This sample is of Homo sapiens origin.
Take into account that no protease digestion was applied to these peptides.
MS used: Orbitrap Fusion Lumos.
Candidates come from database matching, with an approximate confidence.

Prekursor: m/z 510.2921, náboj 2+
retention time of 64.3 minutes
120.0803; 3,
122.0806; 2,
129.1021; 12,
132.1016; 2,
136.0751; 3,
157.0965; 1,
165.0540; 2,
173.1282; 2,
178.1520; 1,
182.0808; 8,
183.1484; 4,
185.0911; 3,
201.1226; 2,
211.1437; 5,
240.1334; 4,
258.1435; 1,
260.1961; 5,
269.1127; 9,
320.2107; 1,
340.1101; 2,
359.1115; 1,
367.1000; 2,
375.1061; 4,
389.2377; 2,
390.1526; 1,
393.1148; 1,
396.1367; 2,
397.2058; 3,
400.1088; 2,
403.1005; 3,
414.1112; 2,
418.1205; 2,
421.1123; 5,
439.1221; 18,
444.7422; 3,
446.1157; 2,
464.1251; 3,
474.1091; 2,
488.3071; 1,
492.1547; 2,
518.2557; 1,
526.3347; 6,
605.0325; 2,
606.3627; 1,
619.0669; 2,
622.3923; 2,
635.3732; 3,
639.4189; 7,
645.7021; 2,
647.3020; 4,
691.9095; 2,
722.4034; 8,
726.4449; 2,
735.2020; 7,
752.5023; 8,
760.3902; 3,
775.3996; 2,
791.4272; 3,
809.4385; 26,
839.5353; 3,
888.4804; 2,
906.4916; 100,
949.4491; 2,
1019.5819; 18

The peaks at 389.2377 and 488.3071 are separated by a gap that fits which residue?
The step is 99.0694; valine (V) has residue mass 99.0684 and matches it.

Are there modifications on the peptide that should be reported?
Modifications to report: none.

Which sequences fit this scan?
LPSSFVEKL
Probability correct: 99%

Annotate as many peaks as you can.
120.0803 = imm F, 132.1016 = y1, 157.0965 = PS-CO internal, 183.1484 = a2, 185.0911 = PS internal, 211.1437 = b2, 240.1334 = EK-H2O internal, 258.1435 = EK internal, 260.1961 = y2, 389.2377 = y3, 444.7422 = b8^2+, 488.3071 = y4, 518.2557 = PSSFV internal, 635.3732 = y5, 647.3020 = PSSFVE internal, 722.4034 = y6, 760.3902 = b7, 791.4272 = y7-H2O, 809.4385 = y7, 888.4804 = b8, 906.4916 = y8